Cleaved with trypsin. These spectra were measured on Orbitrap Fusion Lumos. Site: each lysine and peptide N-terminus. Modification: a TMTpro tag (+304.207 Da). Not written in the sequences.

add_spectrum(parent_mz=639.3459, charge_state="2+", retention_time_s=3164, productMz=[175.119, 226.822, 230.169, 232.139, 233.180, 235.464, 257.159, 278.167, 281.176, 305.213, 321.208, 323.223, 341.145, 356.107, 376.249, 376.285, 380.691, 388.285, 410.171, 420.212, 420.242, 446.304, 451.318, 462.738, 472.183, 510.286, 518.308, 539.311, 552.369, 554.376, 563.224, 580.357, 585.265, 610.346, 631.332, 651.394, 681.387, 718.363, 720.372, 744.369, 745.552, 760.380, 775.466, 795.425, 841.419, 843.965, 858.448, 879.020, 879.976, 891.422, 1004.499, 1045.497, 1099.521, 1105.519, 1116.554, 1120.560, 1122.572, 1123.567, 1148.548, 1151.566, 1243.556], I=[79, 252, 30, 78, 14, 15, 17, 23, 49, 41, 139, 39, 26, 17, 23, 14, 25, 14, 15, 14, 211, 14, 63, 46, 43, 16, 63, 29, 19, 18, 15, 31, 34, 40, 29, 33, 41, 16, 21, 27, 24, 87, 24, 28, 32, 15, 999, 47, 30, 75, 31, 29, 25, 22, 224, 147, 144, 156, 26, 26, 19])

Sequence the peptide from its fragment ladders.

The neutral mass calculated from the precursor m/z 639.3459 and charge 2+ is 1276.677 Da.

The y ladder begins at 19.018 (water plus a proton) and is read from the C-terminus:
y1 175.119: +156.101 = R
y? 518.308: +343.189 = an unresolved gap
y? 858.448: +340.140 = an unresolved gap
Gap between the last y ion and the whole peptide (MH+): 419.24 = D with the terminal +304.21

b series (read from the N-terminus; start 1.007, a proton):
b1 420.242: +419.235 = D with the terminal +304.21
b3 631.332: +211.090 = maybe N + P; order not shown
b4 760.380: +129.048 = E
b5 891.422: +131.042 = M
b6 1004.499: +113.077 = L/I
Difference between MH+ less water and the last b ion: 255.17 = maybe R + V; order not shown

The complement of y 175.119 lies 99.07 from b 1004.499: V

Putting the steps together: D[211.090 Da]EMLVR. This is not a full sequence. Mass does not tell L from I, so L stands for either.

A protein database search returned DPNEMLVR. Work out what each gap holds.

PN weighs 211.096, for the gap of 211.090.
Its calculated mass is 1276.677 Da, and the precursor gives 1276.677.

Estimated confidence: 0.98
Assignments: 858.448 [y7]; 420.242 [b1]; 760.380 [b4]; 175.119 [y1]; 891.422 [b5]; 518.308 [y4]; 472.183 [int. PNEM]; 305.213 [tag ion]; 585.265 [int. PNEML]; 841.419 [y7-NH3]; 1004.499 [b6]; 631.332 [b3]; 744.369 [y6-NH3]; 341.145 [int. PNE]; 257.159 [y2-NH3]